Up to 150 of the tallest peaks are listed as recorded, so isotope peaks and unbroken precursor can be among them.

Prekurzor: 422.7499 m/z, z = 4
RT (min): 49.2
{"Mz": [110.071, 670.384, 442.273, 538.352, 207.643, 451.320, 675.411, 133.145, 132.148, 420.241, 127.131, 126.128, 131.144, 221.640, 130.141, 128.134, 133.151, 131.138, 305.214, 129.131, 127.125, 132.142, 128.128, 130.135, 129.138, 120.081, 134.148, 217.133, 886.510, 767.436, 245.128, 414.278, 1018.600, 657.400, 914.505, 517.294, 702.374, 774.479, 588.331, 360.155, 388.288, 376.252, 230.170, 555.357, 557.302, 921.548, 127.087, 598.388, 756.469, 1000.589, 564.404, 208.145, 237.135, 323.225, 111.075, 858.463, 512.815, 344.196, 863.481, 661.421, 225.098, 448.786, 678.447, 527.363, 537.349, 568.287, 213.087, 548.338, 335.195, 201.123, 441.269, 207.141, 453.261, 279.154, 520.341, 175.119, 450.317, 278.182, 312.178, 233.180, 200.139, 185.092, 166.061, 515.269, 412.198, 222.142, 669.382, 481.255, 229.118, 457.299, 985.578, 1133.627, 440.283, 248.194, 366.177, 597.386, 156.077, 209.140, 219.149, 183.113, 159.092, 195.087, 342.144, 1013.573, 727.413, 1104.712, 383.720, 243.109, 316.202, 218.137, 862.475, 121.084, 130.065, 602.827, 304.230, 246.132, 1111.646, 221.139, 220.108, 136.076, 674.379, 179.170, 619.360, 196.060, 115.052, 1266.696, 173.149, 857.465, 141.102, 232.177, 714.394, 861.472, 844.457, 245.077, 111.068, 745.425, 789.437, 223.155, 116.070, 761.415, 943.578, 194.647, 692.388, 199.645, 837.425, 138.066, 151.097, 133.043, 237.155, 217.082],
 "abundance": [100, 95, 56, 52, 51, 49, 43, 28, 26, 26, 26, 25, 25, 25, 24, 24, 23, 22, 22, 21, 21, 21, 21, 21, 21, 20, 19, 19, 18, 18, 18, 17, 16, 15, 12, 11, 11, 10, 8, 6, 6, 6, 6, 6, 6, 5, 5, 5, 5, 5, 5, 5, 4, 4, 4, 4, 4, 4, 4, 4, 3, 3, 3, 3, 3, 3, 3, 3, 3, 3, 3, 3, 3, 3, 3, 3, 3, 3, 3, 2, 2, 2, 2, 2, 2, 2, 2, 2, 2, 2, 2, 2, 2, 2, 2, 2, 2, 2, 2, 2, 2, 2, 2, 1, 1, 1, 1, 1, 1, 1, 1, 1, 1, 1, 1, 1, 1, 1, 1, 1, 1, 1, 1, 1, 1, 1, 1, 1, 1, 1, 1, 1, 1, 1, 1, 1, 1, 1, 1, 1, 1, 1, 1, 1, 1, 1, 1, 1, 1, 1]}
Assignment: [TMTpro]-HLDPFVHSK[TMTpro] - 99%
Mods: a TMTpro tag on the N-terminus and a TMTpro tag on K9 | Precursor mass error: +0.1 ppm | Cleavages seen: 8 of 8 | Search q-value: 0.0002 | Protein's organism: Rattus norvegicus | Observed mass: 1686.970 Da | Order taken from the database: none
Explained peaks:
110.07 imm. H
111.08 imm. H iso1
120.08 imm. F
121.08 imm. F iso1
126.13 reporter ion
127.13 reporter ion
127.13 reporter ion
128.13 reporter ion
128.13 reporter ion
129.13 reporter ion
129.14 reporter ion
130.14 reporter ion
130.14 reporter ion
131.14 reporter ion
131.14 reporter ion
132.14 reporter ion
132.15 reporter ion
133.15 reporter ion
133.15 reporter ion
134.15 reporter ion
185.09 int DP-CO
201.12 int LD-CO
209.14 int VH-CO
213.09 int DP
217.13 int PF-CO
218.14 int PF-CO iso1
221.64 b1 2+
222.14 b1 2+ iso1
225.10 int HS
229.12 int LD
237.14 int VH
245.13 int PF
246.13 int PF iso1
278.18 b2 2+
305.21 cleaved tag
344.20 int PFV
360.16 int DPF
414.28 a1
442.27 b1
451.32 y1
481.26 int PFVH
520.34 y2-H2O
527.36 a2
537.35 b2-H2O
538.35 y2
555.36 b2
568.29 int PFVHS
657.40 y3-H2O
670.38 b3
675.41 y3
756.47 y4-H2O
767.44 b4
774.48 y4
886.51 a5
914.51 b5
921.55 y5
985.58 a6
1000.59 y6-H2O
1013.57 b6
1018.60 y6
1133.63 y7

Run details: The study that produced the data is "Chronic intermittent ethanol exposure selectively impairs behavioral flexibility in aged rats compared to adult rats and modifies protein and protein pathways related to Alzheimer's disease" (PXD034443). The sample under study is from Rattus norvegicus. Recorded for this sample: material: hippocampus; time: young adult (8 weeks old at start); tmt mix: ethanol gavage and water gavage rats; fraction: 8. enzyme=trypsin. MS instrument: Q Exactive HF.